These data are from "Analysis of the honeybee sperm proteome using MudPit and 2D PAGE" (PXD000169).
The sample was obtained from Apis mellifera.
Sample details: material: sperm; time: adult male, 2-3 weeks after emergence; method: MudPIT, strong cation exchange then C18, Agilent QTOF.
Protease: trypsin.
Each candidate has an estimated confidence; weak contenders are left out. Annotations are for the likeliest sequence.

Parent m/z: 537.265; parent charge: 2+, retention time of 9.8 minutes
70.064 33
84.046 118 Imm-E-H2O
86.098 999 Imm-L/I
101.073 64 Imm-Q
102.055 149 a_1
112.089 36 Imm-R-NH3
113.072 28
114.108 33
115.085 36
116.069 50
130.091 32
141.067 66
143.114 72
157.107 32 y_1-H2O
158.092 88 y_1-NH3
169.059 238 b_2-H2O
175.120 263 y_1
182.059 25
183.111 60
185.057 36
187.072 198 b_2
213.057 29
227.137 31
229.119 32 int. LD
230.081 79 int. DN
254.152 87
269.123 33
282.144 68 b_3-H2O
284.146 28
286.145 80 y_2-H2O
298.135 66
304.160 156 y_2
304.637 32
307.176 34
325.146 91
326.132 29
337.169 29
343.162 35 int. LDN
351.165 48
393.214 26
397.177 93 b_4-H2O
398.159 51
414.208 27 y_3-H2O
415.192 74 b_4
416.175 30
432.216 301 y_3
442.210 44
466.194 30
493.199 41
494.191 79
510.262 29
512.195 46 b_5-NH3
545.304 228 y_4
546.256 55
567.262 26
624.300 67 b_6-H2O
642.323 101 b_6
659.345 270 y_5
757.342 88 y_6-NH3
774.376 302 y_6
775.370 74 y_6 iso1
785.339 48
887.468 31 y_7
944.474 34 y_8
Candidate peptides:
1. EGLDNLQER - 99%
Calculated mass: 1072.5149 Da
Bonds covered: 8 of 8
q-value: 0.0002
Protein match: Fructose-bisphosphate aldolase (LOC725455, A0A7M7MTN4)
Location: 143-151
Taxon: Apis mellifera
Termini: one end was not made by the enzyme